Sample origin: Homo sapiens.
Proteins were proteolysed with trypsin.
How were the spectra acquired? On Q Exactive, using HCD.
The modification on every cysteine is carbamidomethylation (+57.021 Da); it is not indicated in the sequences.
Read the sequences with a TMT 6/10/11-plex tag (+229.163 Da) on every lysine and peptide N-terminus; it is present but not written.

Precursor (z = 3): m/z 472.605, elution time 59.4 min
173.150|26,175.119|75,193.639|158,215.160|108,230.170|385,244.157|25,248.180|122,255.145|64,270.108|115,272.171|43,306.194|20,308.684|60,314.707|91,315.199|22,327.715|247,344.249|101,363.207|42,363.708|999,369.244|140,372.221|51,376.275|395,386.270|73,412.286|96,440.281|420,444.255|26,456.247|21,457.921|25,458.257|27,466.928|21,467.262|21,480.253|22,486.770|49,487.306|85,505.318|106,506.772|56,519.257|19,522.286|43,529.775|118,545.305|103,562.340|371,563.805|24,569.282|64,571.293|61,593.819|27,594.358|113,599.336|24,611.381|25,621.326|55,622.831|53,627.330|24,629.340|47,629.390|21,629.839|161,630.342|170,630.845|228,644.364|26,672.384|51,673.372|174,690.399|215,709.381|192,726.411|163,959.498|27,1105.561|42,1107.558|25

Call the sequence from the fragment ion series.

Precursor (3+) at m/z 472.605: neutral mass 1414.793 Da.

We read the y series from the C-terminus, starting from water plus a proton (19.018):
y1 376.275: +357.257 = K(+229.16)
y2 505.318: +129.043 = E
y3 562.340: +57.022 = G
y4 690.399: +128.059 = Q
y? 959.498: +269.099 = an unassigned stretch
MH+ - last y ion: 456.30 = possibly A + R, or L/I + N, or Q + V, after taking off the terminal +229.16

b series, N-terminal end first, starting from the mass of a proton (1.007):
b1 386.270: +385.263 = R with the terminal +229.16
b? 611.381: +225.111 = possibly P + Q
b? 726.411: +115.030 = D

From b 386.270, y 959.498 and the neutral mass: 71.04 = A
From b 611.381, y 959.498 and the neutral mass: 154.07 = possibly G + P

These steps get as far as RA{154.07}DQGEK, leaving the gaps open.

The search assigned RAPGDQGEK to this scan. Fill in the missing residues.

154.07: PG, 154.074 by calculation
Calculated mass 1414.793 Da; observed 1414.793 Da.

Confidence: 0.99
Peak labels: [(193.639, "b1++"), (230.170, "tag ion"), (244.157, "y2-H2O++"), (270.108, "int PGD"), (306.194, "b4++"), (363.708, "b5++"), (376.275, "y1"), (386.270, "b1"), (440.281, "b2-NH3"), (456.247, "b7++"), (466.928, "prec-NH3+++"), (467.262, "prec-NH3+++ isotope"), (480.253, "y7++"), (487.306, "y2-H2O"), (505.318, "y2"), (562.340, "y3"), (594.358, "b4-NH3"), (611.381, "b4"), (672.384, "y4-H2O"), (673.372, "y4-NH3"), (690.399, "y4"), (709.381, "b5-NH3"), (726.411, "b5"), (959.498, "y7")]